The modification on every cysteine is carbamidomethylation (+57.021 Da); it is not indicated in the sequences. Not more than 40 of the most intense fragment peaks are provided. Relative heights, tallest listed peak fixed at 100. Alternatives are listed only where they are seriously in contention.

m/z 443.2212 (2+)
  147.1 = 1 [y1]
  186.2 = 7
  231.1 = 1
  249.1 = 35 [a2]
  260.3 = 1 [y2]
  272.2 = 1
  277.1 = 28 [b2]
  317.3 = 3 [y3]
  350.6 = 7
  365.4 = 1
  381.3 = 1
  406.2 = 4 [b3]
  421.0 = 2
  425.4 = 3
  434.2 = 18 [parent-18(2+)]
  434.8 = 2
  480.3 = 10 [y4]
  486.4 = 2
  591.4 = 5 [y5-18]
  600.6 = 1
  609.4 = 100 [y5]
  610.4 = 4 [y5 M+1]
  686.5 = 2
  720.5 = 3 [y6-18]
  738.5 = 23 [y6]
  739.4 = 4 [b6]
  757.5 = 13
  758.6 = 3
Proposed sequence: FEEYGLK
Confidence in the match: 99%
Modifications: none
Calculated mass: 884.4280 Da
Precursor mass error: -0.2 ppm
Share of listed intensity explained: 84%
Source protein: Lactate utilization protein C (lutC, O32259)
Protein positions: 98-104

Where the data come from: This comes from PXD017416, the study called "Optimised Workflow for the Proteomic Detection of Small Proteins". The sample is from Bacillus subtilis subsp. subtilis str. 168. Sample details: strain: 168 trp+; material: cells; extract: trypsin digest; method: LTQ Orbitrap Elite, CID. Proteolytic enzyme: trypsin. Fragment ions were generated by CID. Expect fragment mass errors of up to 0.5 m/z.